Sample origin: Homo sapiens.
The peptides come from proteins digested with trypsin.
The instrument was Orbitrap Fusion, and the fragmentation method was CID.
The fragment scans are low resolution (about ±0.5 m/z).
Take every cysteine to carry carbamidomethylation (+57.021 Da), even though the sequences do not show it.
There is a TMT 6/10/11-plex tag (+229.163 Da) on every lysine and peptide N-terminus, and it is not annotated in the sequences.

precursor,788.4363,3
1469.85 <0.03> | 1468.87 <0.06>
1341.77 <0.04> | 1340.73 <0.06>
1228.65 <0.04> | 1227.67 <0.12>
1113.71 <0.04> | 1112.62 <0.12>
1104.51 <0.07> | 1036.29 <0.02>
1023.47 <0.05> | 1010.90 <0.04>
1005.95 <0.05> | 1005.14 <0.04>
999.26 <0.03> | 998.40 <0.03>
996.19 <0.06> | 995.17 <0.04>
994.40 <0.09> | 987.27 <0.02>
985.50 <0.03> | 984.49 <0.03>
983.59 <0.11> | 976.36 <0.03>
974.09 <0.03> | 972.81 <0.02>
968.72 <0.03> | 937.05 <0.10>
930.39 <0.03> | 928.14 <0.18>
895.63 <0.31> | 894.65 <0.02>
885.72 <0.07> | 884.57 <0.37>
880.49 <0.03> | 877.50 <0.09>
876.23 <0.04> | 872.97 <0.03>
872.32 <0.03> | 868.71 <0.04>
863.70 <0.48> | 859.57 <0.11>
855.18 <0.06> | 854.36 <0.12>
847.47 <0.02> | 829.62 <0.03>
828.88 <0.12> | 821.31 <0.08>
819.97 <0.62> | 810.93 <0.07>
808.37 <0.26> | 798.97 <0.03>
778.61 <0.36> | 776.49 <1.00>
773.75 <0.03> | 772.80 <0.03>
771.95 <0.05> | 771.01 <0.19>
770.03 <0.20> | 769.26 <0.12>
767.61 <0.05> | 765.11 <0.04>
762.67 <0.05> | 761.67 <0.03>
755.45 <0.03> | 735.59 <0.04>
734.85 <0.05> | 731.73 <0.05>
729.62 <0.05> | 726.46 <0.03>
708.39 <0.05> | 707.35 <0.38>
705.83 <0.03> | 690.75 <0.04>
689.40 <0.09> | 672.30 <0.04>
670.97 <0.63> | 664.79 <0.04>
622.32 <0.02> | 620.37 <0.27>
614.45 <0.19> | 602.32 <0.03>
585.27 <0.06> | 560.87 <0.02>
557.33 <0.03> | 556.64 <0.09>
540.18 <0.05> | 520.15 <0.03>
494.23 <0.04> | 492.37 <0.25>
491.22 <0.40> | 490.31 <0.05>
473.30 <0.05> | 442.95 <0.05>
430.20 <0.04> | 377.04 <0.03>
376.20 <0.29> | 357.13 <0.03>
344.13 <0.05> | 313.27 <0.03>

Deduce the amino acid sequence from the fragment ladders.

A precursor at m/z 788.4363 with charge 3+ means a neutral mass of 2362.287 Da.

Reading the y ions from the C-terminus, with water plus a proton (19.018) as the start:
y1 376.20: +357.18 = K(+229.16)
y2 491.22: +115.02 = D
y3 620.37: +129.15 = E
y4 707.35: +86.98 = S
y5 808.37: +101.02 = T
y6 895.63: +87.26 = S
y7 1023.47: +127.84 = Q
From the last y ion to the intact peptide (MH+): 1339.82 = an unread stretch

b ladder, starting at 1.007 for a proton, read from the N-terminus:
b2 430.20: +429.19 = tentatively A + E, or L/I + S, or T + V, after taking off the terminal +229.16, order unknown
b? 884.57: +454.37 = tentatively K(+229.16) + P, order unknown
b? 983.59: +99.02 = V
b? 1112.62: +129.03 = E
b? 1227.67: +115.05 = D
b? 1340.73: +113.06 = L/I
b? 1468.87: +128.14 = Q

Putting the steps together: {429.19}{454.37}VEDLQSTSEDK. This is not a full sequence. Leu and Ile weigh the same, so both are written L.

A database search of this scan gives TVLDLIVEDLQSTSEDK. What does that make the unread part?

The gap of 429.19 is (+229.16)-TV, calculated 429.279.
The gap of 454.37 is LDLI, calculated 454.279.
Whole peptide: calculated 2362.288 Da, measured 2362.287.

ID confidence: 0.99
Fragment annotation: y(1) 376.20; y(1) isotope 377.04; b(2) 430.20; y(2) 491.22; b(8)^2+ 556.64; y(3)-18 602.32; b(9)^2+ 614.45; y(3) 620.37; b(10)^2+ 670.97; y(4)-18 689.40; y(10)^2+ 690.75; y(4) 707.35; y(4) isotope 708.39; b(11)^2+ 734.85; b(12)^2+ 778.61; y(5) 808.37; b(13)-18^2+ 819.97; b(13)^2+ 828.88; b(14)-18^2+ 863.70; y(6)-18 877.50; b(6) 884.57; b(6) isotope 885.72; y(6) 895.63; b(15)-18^2+ 928.14; b(15)^2+ 937.05; b(7) 983.59; b(7) isotope 984.49; b(16)^2+ 994.40; y(7) 1023.47; b(8) 1112.62; b(8) isotope 1113.71; b(9) 1227.67; b(9) isotope 1228.65; b(10) 1340.73; b(10) isotope 1341.77; b(11) 1468.87; b(11) isotope 1469.85